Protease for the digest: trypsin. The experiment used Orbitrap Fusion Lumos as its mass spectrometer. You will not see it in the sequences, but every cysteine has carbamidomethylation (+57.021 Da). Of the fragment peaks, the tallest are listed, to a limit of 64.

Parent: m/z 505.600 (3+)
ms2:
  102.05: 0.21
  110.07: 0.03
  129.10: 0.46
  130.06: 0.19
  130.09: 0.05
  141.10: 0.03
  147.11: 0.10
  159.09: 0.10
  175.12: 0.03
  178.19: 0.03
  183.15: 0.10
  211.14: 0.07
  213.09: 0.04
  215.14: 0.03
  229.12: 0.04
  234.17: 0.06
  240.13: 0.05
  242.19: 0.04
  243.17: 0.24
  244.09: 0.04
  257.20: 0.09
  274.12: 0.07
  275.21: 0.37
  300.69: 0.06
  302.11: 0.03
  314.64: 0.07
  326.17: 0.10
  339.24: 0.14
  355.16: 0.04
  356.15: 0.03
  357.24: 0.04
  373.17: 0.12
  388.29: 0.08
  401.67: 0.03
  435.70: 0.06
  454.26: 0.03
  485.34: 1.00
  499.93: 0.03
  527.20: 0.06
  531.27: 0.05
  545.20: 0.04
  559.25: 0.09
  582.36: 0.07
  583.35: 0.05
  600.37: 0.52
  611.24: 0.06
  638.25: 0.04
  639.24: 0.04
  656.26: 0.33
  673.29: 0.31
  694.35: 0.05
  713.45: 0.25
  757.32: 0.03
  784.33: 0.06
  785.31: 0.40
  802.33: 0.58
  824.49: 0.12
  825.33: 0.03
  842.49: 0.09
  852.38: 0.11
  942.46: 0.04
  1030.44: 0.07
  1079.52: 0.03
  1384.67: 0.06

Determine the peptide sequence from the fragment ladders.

The precursor has m/z 505.600 and charge 3+, which gives a neutral mass of 1513.778 Da.

y ions read from the C-terminal end; the starting point is water plus a proton (19.018):
y1 147.11: +128.09 = K
y2 275.21: +128.10 = K
y3 388.29: +113.08 = L/I
y4 485.34: +97.05 = P
y5 600.37: +115.03 = D
y6 713.45: +113.08 = L/I
y7 842.49: +129.04 = E
Step from the last y ion to MH+: 672.30 = an open gap

b ions in order from the N-terminus, measured from a proton (1.007):
b? 373.17: +372.16 = a gap consistent with W + W
b? 559.25: +186.08 = W
b? 673.29: +114.04 = N
b? 802.33: +129.04 = E
b? 1030.44: +228.11 = a gap, perhaps D + L/I, or E + V, or M + P

Reading, N- to C-terminus: <gap 372.16>WNELDPLKK (unresolved stretches are given as masses). I and L are not distinguished.

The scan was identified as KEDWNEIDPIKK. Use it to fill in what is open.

372.16 = KED (calculated 372.164)
The whole peptide comes to 1513.778 Da, against 1513.778 measured.

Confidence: 0.99
Matched peaks: 102.05 [E immonium], 129.10 [y1-18], 130.09 [y1-17], 147.11 [y1], 159.09 [W immonium], 183.15 [int. PI-28], 211.14 [int. PI], 213.09 [int. DP], 229.12 [int. ID], 240.13 [b2-18], 242.19 [int. IK], 243.17 [y4^2], 244.09 [int. NE], 257.20 [y2-18], 274.12 [int. DW-28], 275.21 [y2], 300.69 [y5^2], 302.11 [int. DW], 326.17 [int. IDP], 339.24 [int. PIK], 355.16 [b3-18], 356.15 [b3-17], 373.17 [b3], 388.29 [y3], 401.67 [b6^2], 454.26 [int. DPIK], 485.34 [y4], 499.93 [prec-17^3], 559.25 [b4], 582.36 [y5-18], 600.37 [y5], 656.26 [b5-17], 673.29 [b5], 713.45 [y6], 784.33 [b6-18], 785.31 [b6-17], 802.33 [b6], 824.49 [y7-18], 842.49 [y7], 1030.44 [b8]